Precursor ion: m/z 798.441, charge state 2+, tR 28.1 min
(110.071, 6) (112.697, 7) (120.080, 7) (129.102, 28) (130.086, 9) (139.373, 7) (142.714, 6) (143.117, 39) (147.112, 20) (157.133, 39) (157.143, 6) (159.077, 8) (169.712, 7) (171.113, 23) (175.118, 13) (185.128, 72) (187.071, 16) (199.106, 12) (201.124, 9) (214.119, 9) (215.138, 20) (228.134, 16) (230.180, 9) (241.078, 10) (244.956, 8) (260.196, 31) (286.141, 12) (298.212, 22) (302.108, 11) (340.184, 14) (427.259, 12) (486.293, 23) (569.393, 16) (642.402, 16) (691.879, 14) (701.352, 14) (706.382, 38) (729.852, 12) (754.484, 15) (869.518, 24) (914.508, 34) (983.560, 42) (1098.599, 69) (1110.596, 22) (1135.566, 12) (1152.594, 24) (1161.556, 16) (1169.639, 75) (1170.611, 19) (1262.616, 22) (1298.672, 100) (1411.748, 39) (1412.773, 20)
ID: ALIEADNNLRPELK
Confidence in the match: 99%
PTMs: none | Elemental formula: C69H118N20O23 | Monoisotopic mass: 1594.8679 Da | Bond coverage: 10 of 13 | Protein: Small ribosomal subunit protein uS9 (rpsI, E6MHJ0) | Order not shown by the fragments: A1-L2, N8-L9, P11-E12
Fragment matches: y1-H2O (129.102), y1-NH3 (130.086), y1 (147.112), a2 (157.133), internal AD-CO (159.077), b2 (185.128), internal AD (187.071), internal NL (228.134), y2 (260.196), b3 (298.212), internal PEL (340.184), b4 (427.259), y4 (486.293), y5 (642.402), y12^2 (706.382), y7 (869.518), y8 (983.560), y9 (1098.599), b10 (1110.596), y10-NH3 (1152.594), y10 (1169.639), y11 (1298.672), y12 (1411.748)

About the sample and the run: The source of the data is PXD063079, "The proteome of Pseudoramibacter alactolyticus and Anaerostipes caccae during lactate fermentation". Species in the dataset: Anaerostipes caccae and Pseudoramibacter alactolyticus. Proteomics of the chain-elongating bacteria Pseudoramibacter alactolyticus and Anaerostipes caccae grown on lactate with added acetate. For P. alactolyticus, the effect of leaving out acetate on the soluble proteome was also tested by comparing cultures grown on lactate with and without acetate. Sample details: material: cells; time: mid-exponential phase. The enzyme used for digestion was trypsin. The fragmentation method was HCD, and the measurements were made on Q Exactive.